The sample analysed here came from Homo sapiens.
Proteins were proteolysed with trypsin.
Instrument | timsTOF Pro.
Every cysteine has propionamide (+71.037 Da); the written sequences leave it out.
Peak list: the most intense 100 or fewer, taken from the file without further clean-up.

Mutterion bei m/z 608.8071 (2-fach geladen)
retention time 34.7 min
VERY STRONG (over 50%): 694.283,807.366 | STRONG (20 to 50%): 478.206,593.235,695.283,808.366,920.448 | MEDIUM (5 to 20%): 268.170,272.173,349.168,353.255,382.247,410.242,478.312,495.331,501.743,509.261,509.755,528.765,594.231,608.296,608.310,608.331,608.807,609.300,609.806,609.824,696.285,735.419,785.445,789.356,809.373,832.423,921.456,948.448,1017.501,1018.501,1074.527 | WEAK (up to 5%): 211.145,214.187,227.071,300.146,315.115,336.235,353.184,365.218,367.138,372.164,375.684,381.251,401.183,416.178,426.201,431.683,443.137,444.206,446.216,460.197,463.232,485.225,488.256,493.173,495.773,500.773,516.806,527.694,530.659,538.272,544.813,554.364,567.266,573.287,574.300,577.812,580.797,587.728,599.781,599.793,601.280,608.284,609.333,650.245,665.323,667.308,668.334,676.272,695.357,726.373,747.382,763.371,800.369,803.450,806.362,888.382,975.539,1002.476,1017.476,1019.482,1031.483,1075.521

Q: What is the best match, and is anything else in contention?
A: AAGPLLTDECR
Reliability: 0.99

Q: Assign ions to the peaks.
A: {"694.283": "y5", "807.366": "y6", "808.366": "y6 isotope", "695.283": "y5 isotope", "920.448": "y7", "478.206": "y3", "593.235": "y4", "382.247": "a5", "921.456": "y7 isotope", "789.356": "y6-18", "608.807": "prec(2+)", "696.285": "y5 2nd isotope", "528.765": "y9-18(2+)", "1074.527": "y9", "809.373": "y6 2nd isotope", "509.261": "y8(2+)", "349.168": "y2", "1017.501": "y8", "410.242": "b5", "599.793": "prec-18(2+)", "211.145": "int PL", "381.251": "int GPLL", "676.272": "y5-18", "1075.521": "y9 isotope", "460.197": "y3-18", "573.287": "y10(2+)"}